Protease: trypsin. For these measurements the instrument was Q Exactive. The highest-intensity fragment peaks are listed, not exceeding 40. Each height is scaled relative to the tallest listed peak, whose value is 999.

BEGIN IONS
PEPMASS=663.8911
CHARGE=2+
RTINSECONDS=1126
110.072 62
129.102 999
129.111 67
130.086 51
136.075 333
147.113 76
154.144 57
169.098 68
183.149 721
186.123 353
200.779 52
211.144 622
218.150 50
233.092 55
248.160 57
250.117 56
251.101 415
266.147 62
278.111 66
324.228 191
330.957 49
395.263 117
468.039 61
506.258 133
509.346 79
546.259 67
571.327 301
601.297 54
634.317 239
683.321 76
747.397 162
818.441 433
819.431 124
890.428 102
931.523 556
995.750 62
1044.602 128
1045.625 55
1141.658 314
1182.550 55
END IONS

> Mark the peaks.
147.113: y1 +K
218.150: y2 +A
506.258: y5 +SSN
634.317: y6 +Q
747.397: y7 +L
818.441: y8 +A
931.523: y9 +I
1044.602: y10 +I
1141.658: y11 +P
571.327: y11^2
186.123: b2 +GK
509.346: b5 +PII
129.102: y1-H2O
130.086: y1-NH3
169.098: b2-NH3
266.147: b3-NH3
324.228: internal-PII
395.263: internal-PIIA

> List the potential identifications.
1) GKPIIALQSSNAK, 99%

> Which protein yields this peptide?
Uncharacterized protein LOC103508190 (LOC103508190, A0A3Q0IQT6), residues 274 to 286.

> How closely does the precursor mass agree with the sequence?
The calculated value is m/z 663.8906, and the resulting error is +0.7 ppm.

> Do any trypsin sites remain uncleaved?
Count: 0.